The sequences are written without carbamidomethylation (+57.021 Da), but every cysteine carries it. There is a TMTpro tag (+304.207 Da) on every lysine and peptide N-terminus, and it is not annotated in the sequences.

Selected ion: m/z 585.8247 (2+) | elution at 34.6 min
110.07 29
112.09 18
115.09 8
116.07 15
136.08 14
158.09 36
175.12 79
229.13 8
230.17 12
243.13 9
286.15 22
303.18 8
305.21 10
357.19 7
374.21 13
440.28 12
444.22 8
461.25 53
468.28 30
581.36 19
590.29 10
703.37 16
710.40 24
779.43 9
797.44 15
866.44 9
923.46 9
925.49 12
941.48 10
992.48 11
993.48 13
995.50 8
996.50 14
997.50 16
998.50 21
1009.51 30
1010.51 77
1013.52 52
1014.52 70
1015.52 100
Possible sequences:
1. YLESAGAR - 99%
Mods: only the fixed ones | Precursor error: -1.4 ppm | Explained intensity: 46% | Cleavages seen: 7 of 7 | Source protein: Gamma-glutamyl hydrolase (GGH, Q92820) | Measured neutral mass: 1169.635 Da | Order not fixed by the main ion series: none
Fragment annotation: 175.12 (y1 +R) | 303.18 (y3 +GA) | 374.21 (y4 +A) | 461.25 (y5 +S) | 590.29 (y6 +E) | 703.37 (y7 +L) | 468.28 (b1 +Y) | 581.36 (b2 +L) | 710.40 (b3 +E) | 797.44 (b4 +S) | 925.49 (b6 +AG) | 158.09 (y1-NH3) | 229.13 (y2-NH3) | 286.15 (y3-NH3) | 357.19 (y4-NH3) | 444.22 (y5-NH3) | 779.43 (b4-H2O) | 440.28 (a1) | 243.13 (internal LE) | 112.09 (imm R-NH3) | 136.08 (imm Y) | 305.21 (cleaved tag)

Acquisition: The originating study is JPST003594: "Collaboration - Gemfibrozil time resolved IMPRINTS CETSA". The sample was sourced from Homo sapiens. Protease for the digest: trypsin. The spectra come from Q Exactive, and fragmentation was by HCD.